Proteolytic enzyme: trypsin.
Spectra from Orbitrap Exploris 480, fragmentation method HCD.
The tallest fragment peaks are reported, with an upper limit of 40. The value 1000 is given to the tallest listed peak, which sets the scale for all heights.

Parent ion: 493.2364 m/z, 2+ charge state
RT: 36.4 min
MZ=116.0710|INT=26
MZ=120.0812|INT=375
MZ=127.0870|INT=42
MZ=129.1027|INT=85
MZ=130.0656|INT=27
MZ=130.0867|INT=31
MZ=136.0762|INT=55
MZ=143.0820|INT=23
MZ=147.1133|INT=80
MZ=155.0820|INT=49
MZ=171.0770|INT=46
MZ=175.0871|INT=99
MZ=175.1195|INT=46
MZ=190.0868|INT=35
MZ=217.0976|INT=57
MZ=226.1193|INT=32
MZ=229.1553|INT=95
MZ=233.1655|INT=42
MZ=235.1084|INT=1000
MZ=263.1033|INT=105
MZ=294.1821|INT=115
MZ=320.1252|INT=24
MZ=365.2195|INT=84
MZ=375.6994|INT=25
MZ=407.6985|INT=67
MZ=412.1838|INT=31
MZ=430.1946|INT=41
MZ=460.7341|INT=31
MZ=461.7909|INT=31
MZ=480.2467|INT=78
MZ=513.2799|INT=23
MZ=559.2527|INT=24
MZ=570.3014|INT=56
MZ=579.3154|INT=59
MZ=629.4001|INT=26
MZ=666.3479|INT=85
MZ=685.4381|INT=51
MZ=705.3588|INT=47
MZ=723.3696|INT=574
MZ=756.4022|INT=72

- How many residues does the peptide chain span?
  The peptide is 9 residues long.

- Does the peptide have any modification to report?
  No.

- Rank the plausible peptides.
  DFGSVDAFK
Posterior probability: 99%

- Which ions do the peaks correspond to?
  a2 at 235.1084, y7 at 723.3696, Imm-F at 120.0812, y2 at 294.1821, b2 at 263.1033, y1-H2O at 129.1027, y6 at 666.3479, y3 at 365.2195, y1 at 147.1133, y4 at 480.2467, y5 at 579.3154, y7-H2O at 705.3588, y1-NH3 at 130.0867, b3 at 320.1252

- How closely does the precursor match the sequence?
  m/z calculated: 493.2349. Resulting error: +3.0 ppm.

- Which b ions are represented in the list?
  b2 and b3.